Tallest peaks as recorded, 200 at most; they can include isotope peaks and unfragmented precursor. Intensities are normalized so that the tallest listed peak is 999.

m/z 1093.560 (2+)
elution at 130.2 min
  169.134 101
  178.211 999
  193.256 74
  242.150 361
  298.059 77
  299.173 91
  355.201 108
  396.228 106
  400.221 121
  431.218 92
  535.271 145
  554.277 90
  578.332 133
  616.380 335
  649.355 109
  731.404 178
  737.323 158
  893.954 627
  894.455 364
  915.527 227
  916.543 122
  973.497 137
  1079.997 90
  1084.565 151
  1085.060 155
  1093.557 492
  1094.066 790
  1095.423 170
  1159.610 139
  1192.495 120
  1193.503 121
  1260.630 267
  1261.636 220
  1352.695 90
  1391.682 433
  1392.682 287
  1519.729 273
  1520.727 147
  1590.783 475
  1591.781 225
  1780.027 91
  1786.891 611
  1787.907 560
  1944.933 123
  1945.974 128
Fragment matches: y5 at 616.380 | y6 at 731.404 | y8 at 915.527 | y10 at 1159.610 | y11 at 1260.630 | y12 at 1391.682 | y13 at 1519.729 | y14 at 1590.783 | y16 at 1786.891 | y16^2 at 893.954 | y18 at 1944.933 | b2 at 242.150 | b3 at 299.173 | b4 at 400.221 | b6-H2O at 578.332 | b7-H2O at 649.355 | parent-H2O^2 at 1084.565 | parent^2 at 1093.557 | y16^2 13C at 894.455 | parent-H2O^2 13C at 1085.060 | parent^2 13C at 1094.066 | y11 13C at 1261.636 | y12 13C at 1392.682 | y13 13C at 1520.727 | y14 13C at 1591.781 | y16 13C at 1787.907
Best match: LQGTPVAQMTEDAIDAERLK - 0.99
Mods: none | Intensity explained: 72% | Cleavages seen: 11 of 19 | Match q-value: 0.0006

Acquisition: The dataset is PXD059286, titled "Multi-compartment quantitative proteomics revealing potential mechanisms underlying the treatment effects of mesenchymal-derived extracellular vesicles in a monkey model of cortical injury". In terms of species, the sample is from Macaca mulatta. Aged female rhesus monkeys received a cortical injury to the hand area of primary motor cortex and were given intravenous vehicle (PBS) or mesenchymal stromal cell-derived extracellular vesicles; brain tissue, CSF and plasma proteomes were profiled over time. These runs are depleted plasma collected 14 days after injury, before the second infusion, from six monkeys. The sample: material: depleted plasma; health: cortical injury of primary motor cortex; time: 14 days after injury (before second infusion). The enzyme used for digestion was trypsin. The spectra come from Orbitrap Fusion Lumos, and fragmentation was by HCD.